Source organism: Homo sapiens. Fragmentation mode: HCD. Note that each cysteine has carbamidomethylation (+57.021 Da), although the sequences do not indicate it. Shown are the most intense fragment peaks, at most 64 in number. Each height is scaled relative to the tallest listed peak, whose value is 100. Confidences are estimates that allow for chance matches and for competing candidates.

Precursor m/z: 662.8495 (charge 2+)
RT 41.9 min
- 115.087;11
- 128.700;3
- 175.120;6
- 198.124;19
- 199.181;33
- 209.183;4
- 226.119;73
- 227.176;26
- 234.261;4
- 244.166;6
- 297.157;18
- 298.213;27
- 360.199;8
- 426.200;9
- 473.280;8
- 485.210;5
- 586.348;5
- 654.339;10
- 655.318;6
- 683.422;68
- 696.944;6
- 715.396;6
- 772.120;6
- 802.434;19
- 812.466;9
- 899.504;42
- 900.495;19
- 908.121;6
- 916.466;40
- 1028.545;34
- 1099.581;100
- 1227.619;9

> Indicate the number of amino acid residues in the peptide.
Its length is 13 residues.

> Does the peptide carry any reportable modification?
The answer is no.

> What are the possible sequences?
PQAESEPLLGGAR 0.99

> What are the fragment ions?
175.120 is y1, 360.199 is y4, 473.280 is y5, 683.422 is y7, 812.466 is y8, 899.504 is y9, 1028.545 is y10, 1099.581 is y11, 1227.619 is y12, 226.119 is b2, 297.157 is b3, 426.200 is b4, 198.124 is a2, 654.339 is precursor-NH3++, 199.181 is internal-LL-CO, 227.176 is internal-LL

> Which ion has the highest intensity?
Identity of m/z 1099.581: y11 - the last 11 residues (AESEPLLGGAR), charge 1+.

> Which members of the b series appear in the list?
b2, b3 and b4.